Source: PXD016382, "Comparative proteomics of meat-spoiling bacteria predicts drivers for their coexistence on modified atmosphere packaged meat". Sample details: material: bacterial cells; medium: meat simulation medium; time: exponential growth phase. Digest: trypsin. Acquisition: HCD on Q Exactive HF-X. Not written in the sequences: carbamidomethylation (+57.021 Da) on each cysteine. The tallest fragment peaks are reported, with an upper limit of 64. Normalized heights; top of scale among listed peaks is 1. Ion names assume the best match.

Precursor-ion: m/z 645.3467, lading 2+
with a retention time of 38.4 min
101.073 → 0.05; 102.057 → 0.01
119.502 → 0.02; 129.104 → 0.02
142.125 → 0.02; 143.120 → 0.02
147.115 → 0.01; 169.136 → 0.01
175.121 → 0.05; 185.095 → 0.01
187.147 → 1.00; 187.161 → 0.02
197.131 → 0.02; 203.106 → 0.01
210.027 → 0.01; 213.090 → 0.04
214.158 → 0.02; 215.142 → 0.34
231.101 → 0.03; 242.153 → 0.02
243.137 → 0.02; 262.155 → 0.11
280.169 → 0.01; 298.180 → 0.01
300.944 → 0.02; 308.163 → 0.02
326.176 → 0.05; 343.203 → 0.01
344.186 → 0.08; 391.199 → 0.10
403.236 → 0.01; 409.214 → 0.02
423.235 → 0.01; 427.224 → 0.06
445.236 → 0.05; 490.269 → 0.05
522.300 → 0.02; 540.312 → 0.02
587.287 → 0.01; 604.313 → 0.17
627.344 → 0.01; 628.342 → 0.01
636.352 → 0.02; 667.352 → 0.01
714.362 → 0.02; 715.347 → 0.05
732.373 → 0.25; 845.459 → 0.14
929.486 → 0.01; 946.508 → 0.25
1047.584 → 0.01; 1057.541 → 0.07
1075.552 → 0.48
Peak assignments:
ion	m/z
Q immonium	101.073
E immonium	102.057
y1	175.121
a2	187.147
b2-H2O	197.131
int. ET-CO	203.106
int. ET-H2O	213.090
int. LQ-CO	214.158
b2	215.142
int. ET	231.101
int. LQ	242.153
int. IE	243.137
y2	262.155
b3-H2O	326.176
int. TLQ	343.203
b3	344.186
y3	391.199
y7²⁺	423.235
b4-H2O	427.224
b4	445.236
y4	490.269
b5-H2O	540.312
y5-NH3	587.287
y5	604.313
y6-H2O	714.362
y6-NH3	715.347
y6	732.373
y7	845.459
y8-NH3	929.486
y8	946.508
y9-H2O	1057.541
y9	1075.552
Potential peptides:
#1 TIETLQNVESR [99%]
PTMs: none
Error: +12.8 ppm
Intensity explained: 92%
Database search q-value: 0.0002
Precursor neutral mass: 1288.679 Da
Residues whose order the peaks leave open: T1-I2